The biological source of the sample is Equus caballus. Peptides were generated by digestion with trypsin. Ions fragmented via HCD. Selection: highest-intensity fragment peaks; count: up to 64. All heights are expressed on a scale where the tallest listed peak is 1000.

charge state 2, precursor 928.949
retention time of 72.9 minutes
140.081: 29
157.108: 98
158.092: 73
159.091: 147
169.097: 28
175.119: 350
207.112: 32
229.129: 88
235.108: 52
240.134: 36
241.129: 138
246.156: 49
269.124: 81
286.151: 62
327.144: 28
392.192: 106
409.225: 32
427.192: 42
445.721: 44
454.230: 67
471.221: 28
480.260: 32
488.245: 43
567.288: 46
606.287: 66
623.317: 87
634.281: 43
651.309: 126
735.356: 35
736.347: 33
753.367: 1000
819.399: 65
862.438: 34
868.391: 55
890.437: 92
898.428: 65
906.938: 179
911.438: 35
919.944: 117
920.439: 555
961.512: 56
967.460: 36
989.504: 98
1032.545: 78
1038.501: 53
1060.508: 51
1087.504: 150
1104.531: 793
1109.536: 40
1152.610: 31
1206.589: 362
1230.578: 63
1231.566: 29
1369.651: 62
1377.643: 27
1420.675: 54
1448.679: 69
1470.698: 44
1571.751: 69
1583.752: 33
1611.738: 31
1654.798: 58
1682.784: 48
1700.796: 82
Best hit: RETTYPAAVDWSAYAR (almost certain)
Mods: none; Calculated monoisotopic mass: 1855.8853 Da; Matched intensity: 86%; Protein: CN hydrolase domain-containing protein (A0A9L0RVT4); Residues: 311-326; Species: Equus caballus; Observed mass: 1855.883 Da; Order not shown by the fragments: none
Interpreted peaks:
y(6): 753.367
b(10): 1104.531
precursor-NH3^2: 920.439
y(11): 1206.589
y(1): 175.119
b(10)-NH3: 1087.504
Imm-W: 159.091
b(5): 651.309
precursor-H2O^2: 919.944
y(3)-NH3: 392.192
y(1)-H2O: 157.108
b(9): 989.504
b(8): 890.437
y(2)-NH3: 229.129
a(5): 623.317
y(15): 1700.796
b(2)-NH3: 269.124
y(1)-NH3: 158.092
b(13): 1448.679
y(14): 1571.751
PAAVD internal: 454.230
b(7): 819.399
y(12): 1369.651
b(2): 286.151
a(9): 961.512
y(7): 868.391
a(13): 1420.675
y(9): 1038.501
AY internal: 235.108
y(2): 246.156
b(15): 1682.784
y(5): 567.288
y(13): 1470.698
b(8)^2: 445.721
b(5)-NH3: 634.281
b(4): 488.245
y(10): 1109.536
PAA internal: 240.134
y(8): 967.460
y(6)-H2O: 735.356
a(8): 862.438
y(6)-NH3: 736.347
a(14): 1583.752
AY-CO internal: 207.112
y(4): 480.260
b(14): 1611.738
b(4)-NH3: 471.221
PA internal: 169.097
b(12): 1377.643